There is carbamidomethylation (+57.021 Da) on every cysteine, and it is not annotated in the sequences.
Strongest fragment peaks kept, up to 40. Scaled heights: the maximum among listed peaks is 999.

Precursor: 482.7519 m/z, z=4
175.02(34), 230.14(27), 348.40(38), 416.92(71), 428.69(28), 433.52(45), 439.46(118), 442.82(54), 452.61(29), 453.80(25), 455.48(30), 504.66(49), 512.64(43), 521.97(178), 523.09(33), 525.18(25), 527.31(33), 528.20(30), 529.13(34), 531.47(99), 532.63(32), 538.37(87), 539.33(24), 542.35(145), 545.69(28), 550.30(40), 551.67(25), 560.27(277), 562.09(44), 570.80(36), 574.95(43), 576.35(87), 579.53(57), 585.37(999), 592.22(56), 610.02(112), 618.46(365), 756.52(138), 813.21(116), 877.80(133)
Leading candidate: DSSIPKHREIAYNIEVG, strong, 90%
Modifications: none; Mass error: -0.7 ppm; Share of listed intensity explained: 45%; Cleavages seen: 5 of 16; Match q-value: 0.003; From protein: Sterol 24-C-methyltransferase erg6 (erg6, O14321); Species: Schizosaccharomyces pombe; Observed mass: 1926.978 Da; Residues the ladder does not order: D1-S2, S3-Y12, V16-G17
Ion assignments:
531.47  y(5)
532.63  y(5) iso1
542.35  b(14)+++
576.35  y(15)+++
585.37  b(15)+++
756.52  b(13)++
813.21  b(14)++
877.80  b(15)++

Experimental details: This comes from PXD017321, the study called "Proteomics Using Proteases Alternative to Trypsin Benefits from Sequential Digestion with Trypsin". In terms of species, the sample is from Schizosaccharomyces pombe OY26. Conditions of this sample: strain: oy26; material: whole cell lysate; extract: in-gel digest with AspN. Digest: Asp-N. Fragmentation was carried out by CID, with LTQ Orbitrap Elite as the instrument. Expect fragment mass errors of up to 0.5 m/z.